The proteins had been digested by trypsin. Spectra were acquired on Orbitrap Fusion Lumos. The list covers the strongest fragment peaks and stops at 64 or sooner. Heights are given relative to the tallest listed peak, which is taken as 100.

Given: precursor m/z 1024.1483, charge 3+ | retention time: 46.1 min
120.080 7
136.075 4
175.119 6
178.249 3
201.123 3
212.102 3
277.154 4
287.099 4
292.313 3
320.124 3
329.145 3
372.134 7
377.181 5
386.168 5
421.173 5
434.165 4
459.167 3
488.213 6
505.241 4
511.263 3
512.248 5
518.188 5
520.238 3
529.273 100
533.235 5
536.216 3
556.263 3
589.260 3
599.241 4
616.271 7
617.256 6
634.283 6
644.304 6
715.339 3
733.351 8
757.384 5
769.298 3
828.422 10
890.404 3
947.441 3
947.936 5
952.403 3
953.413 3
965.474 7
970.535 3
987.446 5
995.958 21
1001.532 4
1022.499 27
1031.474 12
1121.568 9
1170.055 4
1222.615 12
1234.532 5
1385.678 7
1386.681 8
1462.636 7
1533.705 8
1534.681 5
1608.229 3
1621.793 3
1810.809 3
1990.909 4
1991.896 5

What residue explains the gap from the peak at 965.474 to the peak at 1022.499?
A difference of 57.025 is observed; it matches glycine (G), residue mass 57.021.

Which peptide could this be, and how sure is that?
VTFGDNVYIAPNC(+57.02)SFYTVGHAIDPQER
Est. probability: 0.99
Not ruled out: none close

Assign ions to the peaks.
mz,ion
175.119,y1 +R
529.273,y4 +PQE
644.304,y5 +D
757.384,y6 +I
828.422,y7 +A
965.474,y8 +H
1022.499,y9 +G
1121.568,y10 +V
1222.615,y11 +T
1385.678,y12 +Y
890.404,y15 2+ +C(+57.02)SF
1990.909,y17 +PN
995.958,y17 2+
1031.474,y18 2+ +A
201.123,b2 +VT
520.238,b5 +FGD
634.283,b6 +N
733.351,b7 +V
511.263,y4-H2O
512.248,y4-NH3
987.446,y17-NH3 2+
616.271,b6-H2O
617.256,b6-NH3
715.339,b7-H2O
212.102,internal PN
277.154,internal YI
287.099,internal GDN
320.124,internal FGD
329.145,internal DNV
372.134,internal PNC(+57.02)
377.181,internal NVY
386.168,internal GDNV
421.173,internal TFGD
434.165,internal FGDN
459.167,internal PNC(+57.02)S
769.298,internal PNC(+57.02)SFY
120.080,immonium F
136.075,immonium Y
1386.681,y12 isotope
1991.896,y17 isotope

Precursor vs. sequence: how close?
Against the calculated m/z of 1024.1503, the error is -2.0 ppm.

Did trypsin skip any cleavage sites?
There are none.